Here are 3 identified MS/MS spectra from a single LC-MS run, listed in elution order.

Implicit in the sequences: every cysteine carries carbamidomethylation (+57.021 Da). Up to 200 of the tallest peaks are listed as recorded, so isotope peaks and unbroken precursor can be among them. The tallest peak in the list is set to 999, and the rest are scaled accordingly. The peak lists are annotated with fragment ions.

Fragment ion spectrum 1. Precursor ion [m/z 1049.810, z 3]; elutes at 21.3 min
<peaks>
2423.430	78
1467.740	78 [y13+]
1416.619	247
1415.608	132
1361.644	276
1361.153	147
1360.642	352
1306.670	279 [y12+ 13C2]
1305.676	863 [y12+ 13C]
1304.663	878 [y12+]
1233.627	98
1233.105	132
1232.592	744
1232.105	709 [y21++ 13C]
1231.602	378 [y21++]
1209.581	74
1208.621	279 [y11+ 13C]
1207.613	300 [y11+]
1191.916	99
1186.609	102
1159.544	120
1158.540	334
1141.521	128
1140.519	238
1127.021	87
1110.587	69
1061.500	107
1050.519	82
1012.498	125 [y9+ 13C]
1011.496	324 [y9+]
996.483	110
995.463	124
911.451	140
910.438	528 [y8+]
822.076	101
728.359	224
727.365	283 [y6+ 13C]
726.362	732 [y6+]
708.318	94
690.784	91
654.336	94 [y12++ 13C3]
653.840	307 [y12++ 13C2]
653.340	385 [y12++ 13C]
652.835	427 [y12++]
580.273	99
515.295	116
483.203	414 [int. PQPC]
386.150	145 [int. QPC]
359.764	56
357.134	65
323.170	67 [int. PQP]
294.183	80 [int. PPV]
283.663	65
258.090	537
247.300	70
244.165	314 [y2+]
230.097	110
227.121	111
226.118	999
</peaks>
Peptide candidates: {"[Carbamyl]-CPQPCPPQQCQQKYPPVTPSPPCQPK": "85%"}
Matched intensity: 54%
Neutral mass: 3146.408 Da

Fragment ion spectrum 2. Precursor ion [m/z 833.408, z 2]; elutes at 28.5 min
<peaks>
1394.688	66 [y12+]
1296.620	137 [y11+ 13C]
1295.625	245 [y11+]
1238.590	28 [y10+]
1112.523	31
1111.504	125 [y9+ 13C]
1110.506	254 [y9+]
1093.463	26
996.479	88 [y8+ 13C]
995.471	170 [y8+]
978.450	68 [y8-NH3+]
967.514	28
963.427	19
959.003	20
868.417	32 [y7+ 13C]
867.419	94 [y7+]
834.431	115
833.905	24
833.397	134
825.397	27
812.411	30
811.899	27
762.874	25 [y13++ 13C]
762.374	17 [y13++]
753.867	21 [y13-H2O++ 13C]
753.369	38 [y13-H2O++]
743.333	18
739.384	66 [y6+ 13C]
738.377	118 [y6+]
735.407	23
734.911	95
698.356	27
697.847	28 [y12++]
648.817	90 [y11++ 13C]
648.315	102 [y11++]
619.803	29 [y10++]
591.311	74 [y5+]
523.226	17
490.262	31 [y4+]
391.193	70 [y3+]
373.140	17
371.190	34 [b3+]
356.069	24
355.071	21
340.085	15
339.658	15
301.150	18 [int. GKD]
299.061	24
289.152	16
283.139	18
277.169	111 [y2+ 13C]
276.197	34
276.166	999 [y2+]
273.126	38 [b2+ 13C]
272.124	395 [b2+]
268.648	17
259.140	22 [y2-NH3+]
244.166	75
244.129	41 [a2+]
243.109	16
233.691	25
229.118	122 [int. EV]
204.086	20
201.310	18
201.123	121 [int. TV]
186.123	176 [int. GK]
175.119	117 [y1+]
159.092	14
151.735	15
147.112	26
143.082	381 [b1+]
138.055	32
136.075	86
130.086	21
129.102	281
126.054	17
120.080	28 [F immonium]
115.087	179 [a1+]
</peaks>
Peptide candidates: {"[Carbamyl]-VEVGKDQEFTVDTR": "99%"}
Matched intensity: 76%
Protein match: Filamin-B (FLNB, O75369)
Neutral mass: 1664.801 Da

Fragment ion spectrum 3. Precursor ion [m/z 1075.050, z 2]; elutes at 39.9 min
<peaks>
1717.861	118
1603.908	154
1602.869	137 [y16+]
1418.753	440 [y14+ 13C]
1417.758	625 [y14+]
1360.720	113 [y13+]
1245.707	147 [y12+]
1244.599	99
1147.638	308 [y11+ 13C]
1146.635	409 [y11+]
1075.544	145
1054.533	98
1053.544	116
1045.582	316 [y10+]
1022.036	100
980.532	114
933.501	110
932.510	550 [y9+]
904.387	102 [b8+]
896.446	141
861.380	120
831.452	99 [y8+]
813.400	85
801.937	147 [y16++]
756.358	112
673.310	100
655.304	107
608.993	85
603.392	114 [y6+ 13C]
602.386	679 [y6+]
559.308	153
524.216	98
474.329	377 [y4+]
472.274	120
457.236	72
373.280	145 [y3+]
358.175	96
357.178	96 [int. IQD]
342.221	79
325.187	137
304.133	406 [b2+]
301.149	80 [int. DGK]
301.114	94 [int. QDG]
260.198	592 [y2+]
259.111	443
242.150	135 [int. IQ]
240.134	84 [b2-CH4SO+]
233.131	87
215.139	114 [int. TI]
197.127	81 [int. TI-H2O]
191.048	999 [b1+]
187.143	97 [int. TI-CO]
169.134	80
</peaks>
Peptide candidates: {"[Carbamyl]-M[Oxidation]IQDGKGDVTITNDGATILK": "90%"}
Matched intensity: 70%
Protein match: T-complex protein 1 subunit delta (CCT4, P50991)
Neutral mass: 2148.085 Da

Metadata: This one is from Homo sapiens. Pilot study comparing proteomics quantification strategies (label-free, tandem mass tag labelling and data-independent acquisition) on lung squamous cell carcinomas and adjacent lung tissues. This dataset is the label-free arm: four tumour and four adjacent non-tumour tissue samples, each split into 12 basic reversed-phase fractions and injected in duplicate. Tissue protein digested; peptides fractionated by basic reversed-phase LC into 12 fractions; label-free LC-MS/MS on Q Exactive (data-dependent acquisition), duplicate injections. Experimental condition: material: lung tissue; clinical group: lung squamous cell carcinoma tumor; method: label-free LC-MS/MS, Q Exactive, basic reversed-phase fractionation; fraction: bRPLC fraction 02. The peptides come from proteins digested with trypsin. Fragmentation was carried out by HCD.